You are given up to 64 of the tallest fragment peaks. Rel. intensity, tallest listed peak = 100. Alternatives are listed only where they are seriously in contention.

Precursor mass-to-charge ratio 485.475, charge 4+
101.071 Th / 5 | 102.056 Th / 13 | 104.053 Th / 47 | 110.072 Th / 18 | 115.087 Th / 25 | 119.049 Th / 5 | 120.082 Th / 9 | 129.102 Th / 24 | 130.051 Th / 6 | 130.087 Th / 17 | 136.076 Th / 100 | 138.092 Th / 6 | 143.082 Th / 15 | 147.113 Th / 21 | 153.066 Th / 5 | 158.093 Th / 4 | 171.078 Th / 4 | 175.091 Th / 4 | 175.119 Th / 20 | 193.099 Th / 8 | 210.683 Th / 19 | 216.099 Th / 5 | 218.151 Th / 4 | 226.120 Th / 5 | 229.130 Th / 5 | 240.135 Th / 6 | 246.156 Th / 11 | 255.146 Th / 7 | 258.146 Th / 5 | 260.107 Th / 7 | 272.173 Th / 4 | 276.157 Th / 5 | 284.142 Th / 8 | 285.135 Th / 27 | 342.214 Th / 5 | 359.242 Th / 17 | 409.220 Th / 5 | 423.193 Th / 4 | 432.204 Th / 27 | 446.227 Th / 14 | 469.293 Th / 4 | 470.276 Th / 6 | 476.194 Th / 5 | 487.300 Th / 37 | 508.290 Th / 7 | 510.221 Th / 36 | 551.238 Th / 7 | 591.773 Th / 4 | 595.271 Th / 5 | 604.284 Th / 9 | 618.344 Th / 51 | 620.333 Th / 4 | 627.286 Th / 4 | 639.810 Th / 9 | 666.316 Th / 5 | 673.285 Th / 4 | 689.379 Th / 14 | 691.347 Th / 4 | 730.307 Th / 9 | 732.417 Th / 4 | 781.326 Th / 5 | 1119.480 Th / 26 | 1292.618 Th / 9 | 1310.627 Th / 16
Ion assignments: 175.119 is y1 +R, 246.156 is y2 +A, 359.242 is y3 +L, 487.300 is y4 +Q, 618.344 is y5 +M, 689.379 is y6 +A, 1119.480 is b10, 158.093 is y1-17, 229.130 is y2-17, 342.214 is y3-17, 469.293 is y4-18, 470.276 is y4-17, 226.120 is b2-18, 551.238 is b10-18(2+), 216.099 is int TN, 260.107 is int MQ, 101.071 is imm. Q, 104.053 is imm. M, 110.072 is imm. H, 136.076 is imm. Y
Proposed sequence: DKTHGDYSTNMAMQLAR
Reliability: highly likely
Close rivals: none
Mods: none
Elemental formula: C79H127N25O28S2
Matched intensity: 47%
Bond coverage: 7 of 16
Organism: Bacillus subtilis
Order not fixed by the main ion series: D1-N10

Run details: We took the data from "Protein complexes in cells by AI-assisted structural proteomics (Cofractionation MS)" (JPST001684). Species of origin: Bacillus subtilis subsp. subtilis str. 168. Sample details: strain: 168. The sample was digested using trypsin. Tandem mass spectra were obtained on Q Exactive.